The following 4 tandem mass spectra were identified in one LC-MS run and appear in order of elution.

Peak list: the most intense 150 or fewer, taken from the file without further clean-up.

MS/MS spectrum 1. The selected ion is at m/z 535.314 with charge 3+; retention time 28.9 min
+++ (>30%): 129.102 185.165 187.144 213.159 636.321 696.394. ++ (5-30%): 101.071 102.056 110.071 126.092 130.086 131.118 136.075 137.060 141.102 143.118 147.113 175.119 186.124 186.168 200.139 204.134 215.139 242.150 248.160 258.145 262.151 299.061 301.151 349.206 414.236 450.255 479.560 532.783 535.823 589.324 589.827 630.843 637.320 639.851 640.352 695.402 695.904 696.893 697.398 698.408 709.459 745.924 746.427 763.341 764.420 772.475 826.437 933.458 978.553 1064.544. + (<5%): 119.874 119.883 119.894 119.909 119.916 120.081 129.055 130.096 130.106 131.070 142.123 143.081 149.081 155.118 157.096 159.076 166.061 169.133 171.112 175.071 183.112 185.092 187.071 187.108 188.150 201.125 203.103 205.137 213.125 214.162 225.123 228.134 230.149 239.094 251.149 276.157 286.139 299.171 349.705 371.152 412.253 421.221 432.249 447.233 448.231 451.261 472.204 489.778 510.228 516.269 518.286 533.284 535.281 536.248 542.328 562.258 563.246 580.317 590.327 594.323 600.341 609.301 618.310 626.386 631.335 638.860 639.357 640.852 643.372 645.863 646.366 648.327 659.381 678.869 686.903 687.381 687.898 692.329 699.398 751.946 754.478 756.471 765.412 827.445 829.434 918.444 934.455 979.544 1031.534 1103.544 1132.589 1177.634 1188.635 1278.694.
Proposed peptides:
#1 LVIN[Deamidated]GKTLKGETTTK - high
Calculated mass: 1602.9192 Da
Labelled peaks: 102.056 (imm(E)); 129.102 (y1-H2O); 130.086 (y1-NH3); 130.106 (y1-H2O iso1); 147.113 (y1); 185.165 (a2); 186.168 (a2 iso1); 213.159 (b2); 214.162 (b2 iso1); 230.149 (y2-H2O); 248.160 (y2); 286.139 (IN[Deamidated]G internal); 301.151 (N[Deamidated]GK internal); 349.206 (y3); 412.253 (b8-NH3++); 414.236 (IN[Deamidated]GK internal); 432.249 (y4-H2O); 450.255 (y4); 451.261 (y4 iso1); 489.778 (y9++); 618.310 (y6-H2O); 626.386 (b6); 630.843 (y12-H2O++); 631.335 (y12-NH3++); 636.321 (y6); 637.320 (y6 iso1); 639.851 (y12++); 640.352 (y12++ iso1); 640.852 (y12++ iso2); 687.381 (y13-H2O++); 696.394 (y13++); 696.893 (y13++ iso1); 697.398 (y13++ iso2); 745.924 (y14++); 746.427 (y14++ iso1); 764.420 (y7); 978.553 (y9); 1278.694 (y12)

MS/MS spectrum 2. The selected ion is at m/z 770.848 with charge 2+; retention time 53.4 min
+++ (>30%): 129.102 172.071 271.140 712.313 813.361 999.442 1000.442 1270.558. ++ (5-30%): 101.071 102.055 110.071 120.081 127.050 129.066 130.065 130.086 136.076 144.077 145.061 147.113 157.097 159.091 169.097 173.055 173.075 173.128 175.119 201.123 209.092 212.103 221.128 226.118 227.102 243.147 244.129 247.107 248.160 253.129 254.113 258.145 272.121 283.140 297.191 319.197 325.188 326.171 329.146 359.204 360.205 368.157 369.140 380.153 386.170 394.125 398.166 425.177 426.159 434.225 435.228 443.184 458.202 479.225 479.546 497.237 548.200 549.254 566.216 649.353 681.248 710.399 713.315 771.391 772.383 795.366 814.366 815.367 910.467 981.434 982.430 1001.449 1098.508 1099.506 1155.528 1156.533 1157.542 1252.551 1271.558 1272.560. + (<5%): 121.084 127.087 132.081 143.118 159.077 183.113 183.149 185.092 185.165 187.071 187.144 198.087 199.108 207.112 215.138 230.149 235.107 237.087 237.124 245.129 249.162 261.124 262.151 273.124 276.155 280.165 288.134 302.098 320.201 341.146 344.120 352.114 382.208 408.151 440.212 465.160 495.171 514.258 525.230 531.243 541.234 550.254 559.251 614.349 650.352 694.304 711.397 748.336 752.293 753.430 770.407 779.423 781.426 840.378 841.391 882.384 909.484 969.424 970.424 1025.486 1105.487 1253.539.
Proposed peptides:
#1 NGVDGVWTYDDATK - very high
Calculated mass: 1539.6842 Da
Labelled peaks: 129.102 (y1-H2O); 130.086 (y1-NH3); 136.076 (imm(Y)); 144.077 (a2); 145.061 (DG-CO internal); 147.113 (y1); 157.097 (GV internal); 159.077 (DA-CO internal); 159.091 (imm(W)); 172.071 (b2); 173.055 (DG internal); 173.075 (b2 iso1); 187.071 (DA internal); 230.149 (y2-H2O); 243.147 (a3); 248.160 (y2); 249.162 (y2 iso1); 253.129 (b3-H2O); 254.113 (b3-NH3); 271.140 (b3); 272.121 (GVD internal); 273.124 (GVD internal iso1); 288.134 (WT internal); 302.098 (DDA internal); 319.197 (y3); 320.201 (y3 iso1); 329.146 (GVDG internal); 368.157 (b4-H2O); 369.140 (b4-NH3); 386.170 (b4); 394.125 (YDD internal); 425.177 (b5-H2O); 426.159 (b5-NH3); 434.225 (y4); 435.228 (y4 iso1); 443.184 (b5); 458.202 (DGVW internal); 465.160 (YDDA internal); 495.171 (TYDD internal); 525.230 (b6-NH3); 531.243 (y5-H2O); 549.254 (y5); 550.254 (y5 iso1); 694.304 (y6-H2O); 712.313 (y6); 713.315 (y6 iso1); 813.361 (y7); 814.366 (y7 iso1); 815.367 (y7 iso2); 981.434 (y8-H2O); 982.430 (y8-H2O iso1); 999.442 (y8); 1000.442 (y8 iso1); 1001.449 (y8 iso2); 1098.508 (y9); 1099.506 (y9 iso1); 1155.528 (y10); 1156.533 (y10 iso1); 1157.542 (y10 iso2); 1252.551 (y11-H2O); 1253.539 (y11-NH3); 1270.558 (y11); 1271.558 (y11 iso1); 1272.560 (y11 iso2)

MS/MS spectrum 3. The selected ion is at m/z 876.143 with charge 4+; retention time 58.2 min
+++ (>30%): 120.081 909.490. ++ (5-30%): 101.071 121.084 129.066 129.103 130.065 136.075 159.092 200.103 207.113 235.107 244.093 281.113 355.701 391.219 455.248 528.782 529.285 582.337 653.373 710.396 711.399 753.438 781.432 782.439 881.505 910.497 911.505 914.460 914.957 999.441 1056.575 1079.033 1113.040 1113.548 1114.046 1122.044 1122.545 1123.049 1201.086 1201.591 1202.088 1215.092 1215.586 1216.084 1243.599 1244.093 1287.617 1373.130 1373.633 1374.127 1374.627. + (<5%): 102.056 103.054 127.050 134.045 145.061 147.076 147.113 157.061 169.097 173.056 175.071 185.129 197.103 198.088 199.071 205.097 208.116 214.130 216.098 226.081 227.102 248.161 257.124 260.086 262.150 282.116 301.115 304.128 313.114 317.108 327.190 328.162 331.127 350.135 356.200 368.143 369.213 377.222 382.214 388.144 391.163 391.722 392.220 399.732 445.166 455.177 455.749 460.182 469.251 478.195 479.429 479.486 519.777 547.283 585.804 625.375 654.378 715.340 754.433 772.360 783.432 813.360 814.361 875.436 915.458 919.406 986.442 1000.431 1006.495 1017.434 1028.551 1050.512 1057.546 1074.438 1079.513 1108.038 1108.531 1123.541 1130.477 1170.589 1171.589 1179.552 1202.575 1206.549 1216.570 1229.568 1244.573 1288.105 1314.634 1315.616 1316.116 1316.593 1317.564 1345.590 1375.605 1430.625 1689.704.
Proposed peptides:
#1 GRPASLAGAQFGGSGLEDRPSSGSWGSGDQSSSSFD - very high
Calculated mass: 3500.5465 Da
Labelled peaks: 101.071 (imm(Q)); 102.056 (imm(E)); 120.081 (imm(F)); 121.084 (imm(F) iso1); 127.050 (GS-H2O internal); 129.066 (AG internal); 134.045 (y1); 145.061 (GS internal); 147.076 (SS-CO internal); 157.061 (SS-H2O internal); 159.092 (imm(W)); 169.097 (PA internal); 173.056 (GD internal); 175.071 (SS internal); 185.129 (LA internal); 197.103 (b2-NH3); 198.088 (QS-H2O internal); 200.103 (AQ internal); 205.097 (FG internal); 207.113 (SF-CO internal); 208.116 (SF-CO internal iso1); 214.130 (b2); 216.098 (QS internal); 235.107 (SF internal); 244.093 (DQ internal); 257.124 (GAQ internal); 260.086 (SGD internal); 281.113 (y2); 282.116 (y2 iso1); 301.115 (GDQ internal); 313.114 (DQS-H2O internal); 317.108 (GSGD internal); 327.190 (b7++); 328.162 (AGAQ internal); 331.127 (DQS internal); 350.135 (y3-H2O); 355.701 (b8++); 356.200 (b8++ iso1); 368.143 (y3); 369.213 (PASL internal); 388.144 (SGDQ internal); 391.219 (b9++); 391.722 (b9++ iso1); 392.220 (b9++ iso2); 455.177 (y4); 455.248 (b10++); 455.749 (b10++ iso1); 469.251 (b5); 519.777 (b11-H2O++); 528.782 (b11++); 529.285 (b11++ iso1); 582.337 (b6); 585.804 (b13++); 625.375 (a7); 653.373 (b7); 654.378 (b7 iso1); 710.396 (b8); 711.399 (b8 iso1); 753.438 (a9); 781.432 (b9); 782.439 (b9 iso1); 909.490 (b10); 910.497 (b10 iso1); 911.505 (b10 iso2); 914.460 (b19++); 914.957 (b19++ iso1); 915.458 (b19++ iso2); 1006.495 (b21++); 1113.040 (b24-H2O++); 1113.548 (b24-H2O++ iso1); 1114.046 (b24-H2O++ iso2); 1122.044 (b24++); 1122.545 (b24++ iso1); 1123.049 (b24++ iso2); 1170.589 (b13); 1171.589 (b13 iso1); 1215.092 (b25++); 1215.586 (b25++ iso1); 1216.084 (b25++ iso2); 1243.599 (b26++); 1244.093 (b26++ iso1); 1315.616 (b28++); 1316.116 (b28++ iso1); 1373.130 (b29++); 1373.633 (b29++ iso1); 1374.127 (b29++ iso2); 1374.627 (b29++ iso3)

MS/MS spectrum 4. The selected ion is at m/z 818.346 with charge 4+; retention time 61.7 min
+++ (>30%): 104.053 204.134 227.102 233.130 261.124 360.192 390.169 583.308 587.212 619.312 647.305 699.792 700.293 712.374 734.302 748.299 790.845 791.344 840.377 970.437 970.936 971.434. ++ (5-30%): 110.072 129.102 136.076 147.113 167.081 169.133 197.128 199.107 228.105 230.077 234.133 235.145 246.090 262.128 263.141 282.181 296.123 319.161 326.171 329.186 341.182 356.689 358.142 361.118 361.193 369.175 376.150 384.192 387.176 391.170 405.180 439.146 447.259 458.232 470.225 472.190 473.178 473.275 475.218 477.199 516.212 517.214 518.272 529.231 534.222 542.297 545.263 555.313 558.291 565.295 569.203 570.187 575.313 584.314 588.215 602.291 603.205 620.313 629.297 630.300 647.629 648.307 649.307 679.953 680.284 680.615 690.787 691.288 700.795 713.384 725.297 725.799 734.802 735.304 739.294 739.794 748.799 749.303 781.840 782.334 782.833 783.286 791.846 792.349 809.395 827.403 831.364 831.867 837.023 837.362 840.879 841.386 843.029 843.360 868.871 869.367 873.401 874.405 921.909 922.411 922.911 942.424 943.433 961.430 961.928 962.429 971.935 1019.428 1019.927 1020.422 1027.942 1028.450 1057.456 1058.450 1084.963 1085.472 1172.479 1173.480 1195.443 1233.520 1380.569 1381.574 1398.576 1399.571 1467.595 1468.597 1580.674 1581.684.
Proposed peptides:
#1 M[Oxidation]LESGLPEMNDPYVLS[Phospho]PEDDDDHQKDGK - very high
Calculated mass: 3269.3418 Da
Labelled peaks: 104.053 (imm(M)); 110.072 (imm(H)); 129.102 (y1-H2O); 136.076 (imm(Y)); 147.113 (y1); 197.128 (b2-CH4SO); 199.107 (PE-CO internal); 204.134 (y2); 227.102 (PE internal); 228.105 (PE internal iso1); 230.077 (ND internal); 233.130 (a2); 234.133 (a2 iso1); 235.145 (YV-CO internal); 246.090 (MN internal); 261.124 (b2); 262.128 (b2 iso1); 263.141 (YV internal); 319.161 (y3); 326.171 (b3-CH4SO); 356.689 (y6++); 358.142 (PEM internal); 360.192 (PYV internal); 361.118 (MND internal); 361.193 (PYV internal iso1); 376.150 (DPY internal); 390.169 (b3); 391.170 (b3 iso1); 447.259 (y4); 470.225 (b5-CH4SO); 473.275 (PYVL internal); 475.218 (DPYV internal); 477.199 (b4); 516.212 (b5-H2O); 517.214 (b5-H2O iso1); 529.231 (y9++); 534.222 (b5); 558.291 (y5-NH3); 575.313 (y5); 583.308 (b6-CH4SO); 584.314 (b6-CH4SO iso1); 587.212 (PEMND internal); 588.215 (PEMND internal iso1); 619.312 (a6); 620.313 (a6 iso1); 629.297 (b6-H2O); 630.300 (b6-H2O iso1); 647.305 (b6); 648.307 (b6 iso1); 649.307 (b6 iso2); 679.953 (y17+++); 680.284 (y17+++ iso1); 680.615 (y17+++ iso2); 690.787 (y12-H2O++); 691.288 (y12-H2O++ iso1); 699.792 (y12++); 700.293 (y12++ iso1); 700.795 (y12++ iso2); 712.374 (y6); 734.302 (y13-H3PO4++); 734.802 (y13-H3PO4++ iso1); 735.304 (y13-H3PO4++ iso2); 783.286 (y13++); 790.845 (y14-H3PO4++); 791.344 (y14-H3PO4++ iso1); 791.846 (y14-H3PO4++ iso2); 792.349 (y14-H3PO4++ iso3); 809.395 (y7-H2O); 827.403 (y7); 840.377 (y15-H3PO4++); 840.879 (y15-H3PO4++ iso1); 841.386 (y15-H3PO4++ iso2); 873.401 (b8); 874.405 (b8 iso1); 921.909 (y16-H3PO4++); 922.411 (y16-H3PO4++ iso1); 922.911 (y16-H3PO4++ iso2); 942.424 (y8); 943.433 (y8 iso1); 970.437 (y17-H3PO4++); 970.936 (y17-H3PO4++ iso1); 971.434 (y17-H3PO4++ iso2); 971.935 (y17-H3PO4++ iso3); 1019.428 (y17++); 1019.927 (y17++ iso1); 1020.422 (y17++ iso2); 1027.942 (y18-H3PO4++); 1028.450 (y18-H3PO4++ iso1); 1057.456 (y9); 1058.450 (y9 iso1); 1084.963 (y19-H3PO4++); 1085.472 (y19-H3PO4++ iso1); 1172.479 (y10); 1173.480 (y10 iso1); 1233.520 (b11); 1380.569 (y12-H2O); 1381.574 (y12-H2O iso1); 1398.576 (y12); 1399.571 (y12 iso1); 1467.595 (y13-H3PO4); 1468.597 (y13-H3PO4 iso1); 1580.674 (y14-H3PO4); 1581.684 (y14-H3PO4 iso1)

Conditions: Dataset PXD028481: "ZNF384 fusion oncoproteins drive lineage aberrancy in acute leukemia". The sample was obtained from Homo sapiens. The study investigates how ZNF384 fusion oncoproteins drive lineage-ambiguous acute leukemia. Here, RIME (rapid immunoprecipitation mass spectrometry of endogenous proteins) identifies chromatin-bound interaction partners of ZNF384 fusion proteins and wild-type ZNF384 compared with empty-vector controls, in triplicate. The protein sample was treated with trypsin for digestion. Instrument: Q Exactive; fragmentation: HCD.